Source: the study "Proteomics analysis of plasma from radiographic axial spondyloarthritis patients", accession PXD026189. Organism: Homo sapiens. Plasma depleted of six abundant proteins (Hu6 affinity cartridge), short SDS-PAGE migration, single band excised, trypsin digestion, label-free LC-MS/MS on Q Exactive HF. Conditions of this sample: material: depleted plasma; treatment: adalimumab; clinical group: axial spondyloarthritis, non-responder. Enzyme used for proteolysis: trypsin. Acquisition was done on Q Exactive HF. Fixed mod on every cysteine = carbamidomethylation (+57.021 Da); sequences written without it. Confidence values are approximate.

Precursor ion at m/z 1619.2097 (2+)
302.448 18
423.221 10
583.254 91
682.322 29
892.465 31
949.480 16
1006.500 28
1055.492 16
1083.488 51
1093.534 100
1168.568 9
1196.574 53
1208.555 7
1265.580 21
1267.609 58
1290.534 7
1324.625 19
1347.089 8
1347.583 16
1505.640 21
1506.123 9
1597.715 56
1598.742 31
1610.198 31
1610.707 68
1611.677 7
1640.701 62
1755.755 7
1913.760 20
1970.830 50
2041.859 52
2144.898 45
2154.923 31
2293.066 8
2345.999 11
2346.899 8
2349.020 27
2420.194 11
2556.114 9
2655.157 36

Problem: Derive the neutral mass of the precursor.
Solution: Evaluating 2 × (m/z − 1.00728) gives 3236.405 Da.

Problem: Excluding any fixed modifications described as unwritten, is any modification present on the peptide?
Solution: No modification to report.

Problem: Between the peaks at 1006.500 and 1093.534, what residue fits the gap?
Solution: A difference of 87.034 is observed; it matches serine (S), residue mass 87.032.

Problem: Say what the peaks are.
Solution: 423.221 y3 +FEK, 583.254 y4 +C, 682.322 y5 +V, 892.465 y7 +PL, 949.480 y8 +G, 1006.500 y9 +G, 1093.534 y10 +S, 1208.555 y11 +D, 1265.580 y12 +G, 1640.701 y15 +SCQ, 1970.830 y19, 2041.859 y20 +A, 2154.923 y21 +L, 2349.020 y23 +GH, 1290.534 y25++ +CA, 1347.089 y26++ +L, 1505.640 y29++ +STE, 1083.488 b10, 1196.574 b11 +L, 1267.609 b12 +A, 1324.625 b13 +G, 1597.715 b16 +GTD, 2144.898 b21, 2556.114 b26, 2655.157 b27 +V, 1055.492 a10, 1610.198 precursor-H2O++, 1610.707 precursor-NH3++, 1347.583 y26++ M+1

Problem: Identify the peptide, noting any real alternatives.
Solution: VQSTELCAGHLAGGTDSCQGDSGGPLVCFEK
Assignment confidence: very strong